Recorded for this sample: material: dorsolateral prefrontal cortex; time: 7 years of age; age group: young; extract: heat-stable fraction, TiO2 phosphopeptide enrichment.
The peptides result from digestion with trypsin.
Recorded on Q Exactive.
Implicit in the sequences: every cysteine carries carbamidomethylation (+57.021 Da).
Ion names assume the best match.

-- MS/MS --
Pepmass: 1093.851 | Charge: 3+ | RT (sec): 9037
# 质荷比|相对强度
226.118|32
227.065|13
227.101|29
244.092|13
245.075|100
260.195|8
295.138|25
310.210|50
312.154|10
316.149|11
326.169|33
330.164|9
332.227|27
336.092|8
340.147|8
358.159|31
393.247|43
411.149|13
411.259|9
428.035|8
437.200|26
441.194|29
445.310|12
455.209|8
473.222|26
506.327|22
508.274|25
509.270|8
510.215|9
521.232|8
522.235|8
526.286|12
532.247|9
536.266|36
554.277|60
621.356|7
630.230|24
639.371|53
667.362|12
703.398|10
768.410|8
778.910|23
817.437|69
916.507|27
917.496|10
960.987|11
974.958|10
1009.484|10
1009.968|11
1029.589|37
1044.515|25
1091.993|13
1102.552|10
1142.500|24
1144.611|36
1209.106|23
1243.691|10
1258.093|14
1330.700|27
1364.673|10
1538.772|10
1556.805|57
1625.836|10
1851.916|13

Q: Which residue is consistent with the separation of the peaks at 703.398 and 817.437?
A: With a residue mass of 114.043, asparagine (N) matches the gap of 114.039.

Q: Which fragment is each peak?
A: internal PQ 226.118; b2-H2O 227.065; internal PE 227.101; internal NE 244.092; b2 245.075; internal LPV 310.210; internal ESV 316.149; internal DLP 326.169; a3 330.164; y3 332.227; internal PAS(+79.97) 336.092; b3-H2O 340.147; b3 358.159; internal PVIT 411.259; b4-H2O 437.200; y4 445.310; b4 455.209; a5 526.286; b5-H2O 536.266; b5 554.277; a6 639.371; b6 667.362; y6 703.398; b7 768.410; y14++ 778.910; y7 817.437; y8 916.507; y17++ 974.958; y18-H3PO4++ 1009.484; y9 1029.589; y20++ 1142.500; y10 1144.611; y11 1243.691; y23-H3PO4++ 1258.093; y12 1330.700; y14 1556.805; y15-H3PO4 1625.836

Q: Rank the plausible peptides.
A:
  EDLPVITIDPAS(+79.97)PQS(+79.97)PESVDLVNEELKGK (99%)

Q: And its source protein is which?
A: Sodium/hydrogen exchanger (SLC9A1, H9FYP5, Macaca mulatta), residues 712 to 740; the same sequence is also encoded elsewhere (other genes: 1).

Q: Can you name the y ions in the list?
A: y3, y4, y6, y7, y8, y9, y10, y11, y12, y14, y17 and y20.

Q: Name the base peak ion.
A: m/z: 245.075 | Ion: b2 | Description: the first 2 residues (ED), charge 1+